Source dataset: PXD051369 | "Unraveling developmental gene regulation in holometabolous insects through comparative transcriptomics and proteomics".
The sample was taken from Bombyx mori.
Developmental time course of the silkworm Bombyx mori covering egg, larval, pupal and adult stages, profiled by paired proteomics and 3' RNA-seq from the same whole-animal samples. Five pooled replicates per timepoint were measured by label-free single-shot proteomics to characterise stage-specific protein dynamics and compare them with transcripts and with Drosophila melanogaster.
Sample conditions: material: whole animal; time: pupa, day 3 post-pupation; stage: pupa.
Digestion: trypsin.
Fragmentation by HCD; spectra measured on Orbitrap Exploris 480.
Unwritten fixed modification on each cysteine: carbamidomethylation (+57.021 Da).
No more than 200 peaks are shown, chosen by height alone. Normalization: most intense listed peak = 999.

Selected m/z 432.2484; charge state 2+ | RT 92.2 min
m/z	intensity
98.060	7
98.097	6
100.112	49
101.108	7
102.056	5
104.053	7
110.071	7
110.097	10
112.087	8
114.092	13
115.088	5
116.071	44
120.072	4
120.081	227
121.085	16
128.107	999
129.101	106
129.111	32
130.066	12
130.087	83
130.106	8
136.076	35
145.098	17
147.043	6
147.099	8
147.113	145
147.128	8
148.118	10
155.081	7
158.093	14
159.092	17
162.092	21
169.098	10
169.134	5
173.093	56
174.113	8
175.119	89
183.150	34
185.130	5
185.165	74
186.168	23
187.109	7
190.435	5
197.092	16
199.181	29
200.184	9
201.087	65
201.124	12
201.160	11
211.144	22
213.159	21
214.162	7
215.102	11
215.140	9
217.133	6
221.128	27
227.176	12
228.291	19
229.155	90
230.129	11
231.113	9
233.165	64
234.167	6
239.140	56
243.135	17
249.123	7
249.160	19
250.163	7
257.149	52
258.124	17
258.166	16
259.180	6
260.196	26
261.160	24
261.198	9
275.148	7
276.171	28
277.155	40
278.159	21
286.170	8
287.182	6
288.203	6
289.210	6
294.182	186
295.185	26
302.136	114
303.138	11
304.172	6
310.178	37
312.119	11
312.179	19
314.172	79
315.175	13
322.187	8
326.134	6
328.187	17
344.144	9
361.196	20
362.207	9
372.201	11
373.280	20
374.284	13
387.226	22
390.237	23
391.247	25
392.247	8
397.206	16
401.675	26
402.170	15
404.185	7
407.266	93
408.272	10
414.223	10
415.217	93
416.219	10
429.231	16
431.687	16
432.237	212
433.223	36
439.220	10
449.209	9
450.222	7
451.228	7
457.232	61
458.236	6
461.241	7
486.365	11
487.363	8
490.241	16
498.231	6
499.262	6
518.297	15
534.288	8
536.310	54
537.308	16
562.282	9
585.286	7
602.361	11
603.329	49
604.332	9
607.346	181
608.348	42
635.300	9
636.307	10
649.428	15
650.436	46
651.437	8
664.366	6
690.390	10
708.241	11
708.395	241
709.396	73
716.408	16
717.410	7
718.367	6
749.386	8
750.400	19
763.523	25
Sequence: IDVEIFK (98%)
Calculated monoisotopic mass: 862.4800 Da
Precursor mass error: +2.6 ppm
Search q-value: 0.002
Precursor neutral mass: 862.482 Da
Peak labels:
| m/z | ion |
|---|---|
| 147.113 | y1 +K |
| 294.182 | y2 +F |
| 407.266 | y3 +I |
| 536.310 | y4 +E |
| 750.400 | y6 +DV |
| 328.187 | b3 +IDV |
| 457.232 | b4 +E |
| 129.101 | y1-H2O |
| 130.087 | y1-NH3 |
| 276.171 | y2-H2O |
| 277.155 | y2-NH3 |
| 390.237 | y3-NH3 |
| 518.297 | y4-H2O |
| 310.178 | b3-H2O |
| 439.220 | b4-H2O |
| 201.124 | a2 |
| 326.134 | internal DVE-H2O |
| 344.144 | internal DVE |
| 101.108 | imm. K |
| 102.056 | imm. E |
| 120.081 | imm. F |
| 121.085 | imm. F M+1 |
| 148.118 | y1 M+1 |
| 295.185 | y2 M+1 |
| 408.272 | y3 M+1 |
| 458.236 | b4 M+1 |
| 537.308 | y4 M+1 |